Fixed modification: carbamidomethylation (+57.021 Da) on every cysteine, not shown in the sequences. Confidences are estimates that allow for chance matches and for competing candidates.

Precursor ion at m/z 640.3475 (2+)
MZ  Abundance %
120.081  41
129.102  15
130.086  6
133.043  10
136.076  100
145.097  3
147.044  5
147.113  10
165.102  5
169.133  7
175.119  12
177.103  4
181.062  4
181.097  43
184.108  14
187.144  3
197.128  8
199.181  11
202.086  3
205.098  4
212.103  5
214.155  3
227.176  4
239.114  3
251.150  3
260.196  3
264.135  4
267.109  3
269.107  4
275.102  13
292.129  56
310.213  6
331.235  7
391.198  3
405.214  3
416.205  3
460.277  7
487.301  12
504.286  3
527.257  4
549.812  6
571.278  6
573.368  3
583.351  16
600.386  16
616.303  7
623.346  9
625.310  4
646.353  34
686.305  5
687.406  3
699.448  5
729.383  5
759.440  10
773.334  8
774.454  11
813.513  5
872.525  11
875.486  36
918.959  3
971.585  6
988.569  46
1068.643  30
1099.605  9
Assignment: YQITSNIEALK (very high, 99%)
Theoretical neutral mass: 1278.6820 Da
Precursor mass error: -1.2 ppm
Bonds covered: 8 of 10
Species: Dicentrarchus labrax
Neutral mass: 1278.680 Da
Residues the ladder does not order: Y1-Q2, T4-S5
Assigned peaks: 147.113 -> y1 +K; 260.196 -> y2 +L; 331.235 -> y3 +A; 460.277 -> y4 +E; 573.368 -> y5 +I; 687.406 -> y6 +N; 875.486 -> y8 +TS; 988.569 -> y9 +I; 292.129 -> b2 +YQ; 405.214 -> b3 +I; 129.102 -> y1-H2O; 130.086 -> y1-NH3; 1099.605 -> y10-NH3; 549.812 -> y10-H2O++; 275.102 -> b2-NH3; 264.135 -> a2; 136.076 -> imm(Y)
Another precursor seems to contribute: NPPVLIPSSVTR, charge 2, m/z 640.37; its peaks: 175.119 -> y1; 212.103 -> b2; 646.353 -> y6; 759.440 -> y7; 872.525 -> y8; 971.585 -> y9; 1068.643 -> y10

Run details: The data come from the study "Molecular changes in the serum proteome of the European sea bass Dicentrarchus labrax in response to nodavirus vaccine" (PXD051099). The sample is from Dicentrarchus labrax. Experimental condition: material: blood serum. Protein digestion was performed with trypsin. Recorded on Orbitrap Exploris 480.